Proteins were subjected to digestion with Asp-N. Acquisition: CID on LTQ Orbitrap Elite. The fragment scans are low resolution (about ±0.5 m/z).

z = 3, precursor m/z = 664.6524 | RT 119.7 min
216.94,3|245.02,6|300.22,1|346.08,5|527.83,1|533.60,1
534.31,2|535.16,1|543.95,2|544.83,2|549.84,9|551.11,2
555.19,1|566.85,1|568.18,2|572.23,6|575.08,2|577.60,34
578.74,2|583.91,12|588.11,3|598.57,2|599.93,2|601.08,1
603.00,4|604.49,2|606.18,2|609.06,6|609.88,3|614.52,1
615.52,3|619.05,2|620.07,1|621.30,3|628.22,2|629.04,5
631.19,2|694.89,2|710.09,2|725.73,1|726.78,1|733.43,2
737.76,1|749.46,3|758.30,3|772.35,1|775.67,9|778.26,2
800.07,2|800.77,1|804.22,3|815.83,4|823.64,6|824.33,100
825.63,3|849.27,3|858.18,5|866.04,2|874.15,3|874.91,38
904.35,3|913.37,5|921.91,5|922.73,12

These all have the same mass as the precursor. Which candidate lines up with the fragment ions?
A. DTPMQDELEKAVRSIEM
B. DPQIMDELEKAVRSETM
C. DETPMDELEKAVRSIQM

Selected: C, DETPMDELEKAVRSIQM. The number of matched b and y ions is 5 for A, 2 for B and 12 for C.

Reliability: 0.99
Explained peaks: y10(2+) 588.11; y12(2+) 710.09; y13(2+) 775.67; y14(2+) 824.33; y14(3+) 549.84; y15(2+) 874.91; b2 245.02; b3 346.08; b15(2+) 858.18; b16(2+) 921.91; y15-H2O(3+) 577.60